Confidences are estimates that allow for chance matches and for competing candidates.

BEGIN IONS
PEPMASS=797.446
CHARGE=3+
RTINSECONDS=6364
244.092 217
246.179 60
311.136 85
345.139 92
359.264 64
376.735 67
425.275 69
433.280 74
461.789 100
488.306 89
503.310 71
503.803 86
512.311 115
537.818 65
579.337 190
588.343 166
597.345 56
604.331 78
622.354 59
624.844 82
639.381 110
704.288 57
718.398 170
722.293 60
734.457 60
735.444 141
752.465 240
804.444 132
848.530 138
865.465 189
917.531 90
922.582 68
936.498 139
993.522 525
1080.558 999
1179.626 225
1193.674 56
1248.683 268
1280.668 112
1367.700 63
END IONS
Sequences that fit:
- QAKPTILIGTSTVSGAFTEEIVK | 99%
Chemical formula: C107H180N26O35 | Theoretical neutral mass: 2389.3104 Da | Matched intensity: 71% | Bonds covered: 15 of 22 | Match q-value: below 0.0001 | Precursor neutral mass: 2389.316 Da | Order not fixed by the main ion series: Q1-I6, T18-E19, V22-K23
Peak assignments: y2 = 246.179 | y3 = 359.264 | b7^2 = 376.735 | internal-PTIL = 425.275 | b8^2 = 433.280 | b9^2 = 461.789 | y4 = 488.306 | b10-H2O^2 = 503.310 | b10-NH3^2 = 503.803 | b10^2 = 512.311 | b12-H2O^2 = 597.345 | b6-NH3 = 622.354 | b6 = 639.381 | y6 = 718.398 | b7-H2O = 734.457 | b7-NH3 = 735.444 | b7 = 752.465 | b8-NH3 = 848.530 | y7 = 865.465 | y8 = 936.498 | y9 = 993.522 | y10 = 1080.558 | y11 = 1179.626 | b12-H2O = 1193.674 | y12 = 1280.668 | y13 = 1367.700

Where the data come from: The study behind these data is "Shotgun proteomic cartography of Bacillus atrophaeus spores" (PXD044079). The sample comes from Bacillus atrophaeus ATCC 9372. Recorded for this sample: strain: ATCC 9372; material: spores; extract: SDS-PAGE single band, trypsin digest. The proteins underwent trypsin digestion. The instrument used was Q Exactive HF.